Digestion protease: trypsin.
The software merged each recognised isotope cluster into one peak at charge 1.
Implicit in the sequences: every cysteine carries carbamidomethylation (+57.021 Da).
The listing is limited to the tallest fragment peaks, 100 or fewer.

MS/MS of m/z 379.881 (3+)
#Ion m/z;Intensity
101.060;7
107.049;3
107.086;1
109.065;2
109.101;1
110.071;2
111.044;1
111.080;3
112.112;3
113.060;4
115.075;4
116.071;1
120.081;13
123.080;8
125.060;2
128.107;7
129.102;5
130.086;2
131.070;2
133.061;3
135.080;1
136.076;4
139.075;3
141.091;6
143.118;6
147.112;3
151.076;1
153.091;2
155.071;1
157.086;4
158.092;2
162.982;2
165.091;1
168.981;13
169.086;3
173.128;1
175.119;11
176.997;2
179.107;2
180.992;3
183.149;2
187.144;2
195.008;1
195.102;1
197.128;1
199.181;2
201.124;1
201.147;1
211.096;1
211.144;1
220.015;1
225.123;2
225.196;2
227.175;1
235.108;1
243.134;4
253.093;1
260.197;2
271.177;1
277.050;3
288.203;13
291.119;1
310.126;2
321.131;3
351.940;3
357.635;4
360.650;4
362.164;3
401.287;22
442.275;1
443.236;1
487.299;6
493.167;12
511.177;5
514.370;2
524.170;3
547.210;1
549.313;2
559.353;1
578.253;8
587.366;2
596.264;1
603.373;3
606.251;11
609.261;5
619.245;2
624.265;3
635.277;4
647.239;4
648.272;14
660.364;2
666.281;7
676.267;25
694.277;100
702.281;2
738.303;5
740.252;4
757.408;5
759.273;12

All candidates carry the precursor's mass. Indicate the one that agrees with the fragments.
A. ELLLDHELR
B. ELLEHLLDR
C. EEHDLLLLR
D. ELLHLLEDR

EEHDLLLLR, candidate C.

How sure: 99%
Marked peaks:
* 110.07 = imm(H)
* 158.09 = y1-NH3+
* 175.12 = y1+
* 201.15 = y3++
* 271.18 = y2-NH3+
* 288.20 = y2+
* 401.29 = y3+
* 493.17 = b4-H2O+
* 511.18 = b4+
* 514.37 = y4+
* 596.26 = a5+
* 606.25 = b5-H2O+
* 624.27 = b5+